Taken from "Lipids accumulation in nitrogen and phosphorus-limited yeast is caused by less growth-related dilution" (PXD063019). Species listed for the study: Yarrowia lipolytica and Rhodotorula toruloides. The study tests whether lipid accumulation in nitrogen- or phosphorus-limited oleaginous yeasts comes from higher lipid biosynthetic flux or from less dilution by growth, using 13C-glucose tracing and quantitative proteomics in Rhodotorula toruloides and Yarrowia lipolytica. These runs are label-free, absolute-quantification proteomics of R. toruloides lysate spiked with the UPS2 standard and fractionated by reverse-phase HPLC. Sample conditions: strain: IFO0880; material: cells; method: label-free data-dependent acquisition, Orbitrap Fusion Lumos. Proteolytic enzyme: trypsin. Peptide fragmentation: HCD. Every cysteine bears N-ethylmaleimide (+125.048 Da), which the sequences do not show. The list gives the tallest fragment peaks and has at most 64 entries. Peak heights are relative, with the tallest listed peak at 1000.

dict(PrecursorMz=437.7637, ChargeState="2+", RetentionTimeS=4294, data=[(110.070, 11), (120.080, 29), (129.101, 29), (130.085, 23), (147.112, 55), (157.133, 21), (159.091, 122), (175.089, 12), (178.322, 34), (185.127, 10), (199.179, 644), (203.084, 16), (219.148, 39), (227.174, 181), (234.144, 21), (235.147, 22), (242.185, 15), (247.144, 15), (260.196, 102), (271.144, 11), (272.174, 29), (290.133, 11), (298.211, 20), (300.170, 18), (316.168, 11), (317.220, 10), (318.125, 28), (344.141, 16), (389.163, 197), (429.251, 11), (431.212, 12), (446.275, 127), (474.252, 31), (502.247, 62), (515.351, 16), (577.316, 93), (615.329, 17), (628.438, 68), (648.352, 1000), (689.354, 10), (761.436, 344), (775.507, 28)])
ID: LLAMWLK 99%
Elemental formula: C43H71N9O8S | Error: -2.0 ppm | Intensity explained: 90% | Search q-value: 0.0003 | Observed mass: 873.513 Da | Stretches of unproven order: none
Peaks accounted for: 129.101 y1-H2O, 130.085 y1-NH3, 147.112 y1, 157.133 int. LA-CO, 159.091 imm W, 175.089 int. AM-CO, 185.127 int. LA, 199.179 a2, 203.084 int. AM, 227.174 b2, 242.185 y2-H2O, 260.196 y2, 272.174 int. WL-CO, 290.133 int. MW-CO, 298.211 b3, 300.170 int. WL, 316.168 y5-NH3++, 318.125 int. MW, 389.163 int. AMW, 429.251 b4, 431.212 int. MWL, 446.275 y3, 502.247 int. LAMW, 577.316 y4, 615.329 b5, 648.352 y5, 761.436 y6